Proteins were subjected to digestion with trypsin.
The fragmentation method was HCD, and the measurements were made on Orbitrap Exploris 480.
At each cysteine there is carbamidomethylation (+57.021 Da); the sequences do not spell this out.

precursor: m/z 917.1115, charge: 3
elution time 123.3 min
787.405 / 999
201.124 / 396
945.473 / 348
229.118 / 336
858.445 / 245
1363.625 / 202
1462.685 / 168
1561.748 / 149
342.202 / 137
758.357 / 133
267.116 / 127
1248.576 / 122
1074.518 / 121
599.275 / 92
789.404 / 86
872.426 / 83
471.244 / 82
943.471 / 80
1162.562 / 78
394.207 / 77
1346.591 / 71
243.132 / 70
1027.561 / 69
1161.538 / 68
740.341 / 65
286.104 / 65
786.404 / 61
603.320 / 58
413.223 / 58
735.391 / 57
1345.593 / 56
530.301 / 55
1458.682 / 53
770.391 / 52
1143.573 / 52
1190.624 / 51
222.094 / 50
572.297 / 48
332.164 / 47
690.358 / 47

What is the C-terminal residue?
The residue is arginine (R).

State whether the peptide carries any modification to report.
The answer is no.

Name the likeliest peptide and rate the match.
DLLETDAPFSVVVDSSESAPSNQSVR - very high, 99%

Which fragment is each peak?
- 603.320: y5
- 690.358: y6 +S
- 787.405: y7 +P
- 394.207: y7++
- 858.445: y8 +A
- 945.473: y9 +S
- 1074.518: y10 +E
- 1161.538: y11 +S
- 1248.576: y12 +S
- 1363.625: y13 +D
- 1462.685: y14 +V
- 1561.748: y15 +V
- 229.118: b2 +DL
- 342.202: b3 +L
- 471.244: b4 +E
- 572.297: b5 +T
- 758.357: b7 +DA
- 770.391: y7-NH3
- 1345.593: y13-H2O
- 1346.591: y13-NH3
- 740.341: b7-H2O
- 201.124: a2
- 243.132: internal LE
- 530.301: internal PFSVV